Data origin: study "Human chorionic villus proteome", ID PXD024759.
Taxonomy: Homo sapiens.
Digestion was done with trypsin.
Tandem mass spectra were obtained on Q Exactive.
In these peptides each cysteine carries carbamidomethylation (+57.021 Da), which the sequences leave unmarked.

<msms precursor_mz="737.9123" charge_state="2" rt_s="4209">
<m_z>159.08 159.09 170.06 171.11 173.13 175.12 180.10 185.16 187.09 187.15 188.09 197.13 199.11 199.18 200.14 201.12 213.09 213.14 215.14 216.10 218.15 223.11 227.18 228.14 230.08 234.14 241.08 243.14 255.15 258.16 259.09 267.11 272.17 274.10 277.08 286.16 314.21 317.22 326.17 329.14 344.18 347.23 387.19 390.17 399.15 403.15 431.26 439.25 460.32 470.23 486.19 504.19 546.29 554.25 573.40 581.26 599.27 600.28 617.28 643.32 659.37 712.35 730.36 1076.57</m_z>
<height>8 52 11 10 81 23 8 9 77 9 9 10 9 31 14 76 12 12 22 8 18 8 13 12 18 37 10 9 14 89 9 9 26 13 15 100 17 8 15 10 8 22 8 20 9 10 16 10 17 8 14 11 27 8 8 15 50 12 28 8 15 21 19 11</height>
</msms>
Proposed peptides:
#1 VWISGEETLIISK [0.99]
PTMs: none | Calculated monoisotopic mass: 1473.8079 Da | Mass error: +1.5 ppm | Explained intensity: 30% | Backbone bonds with an ion: 6 of 12 | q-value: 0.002 | Protein match: Aromatase (CYP19A1, P11511) | Location: 87-99 | Protein's organism: Homo sapiens | Order not shown by the fragments: V1-W2, S4-T8, S12-K13
Fragment annotation: 286.16 (b2), 258.16 (a2), 159.09 (imm. W), 234.14 (y2), 347.23 (y3), 314.21 (IIS internal), 460.32 (y4), 326.17 (ETL-H2O internal), 274.10 (SGE internal), 1076.57 (y10), 344.18 (ETL internal), 573.40 (y5)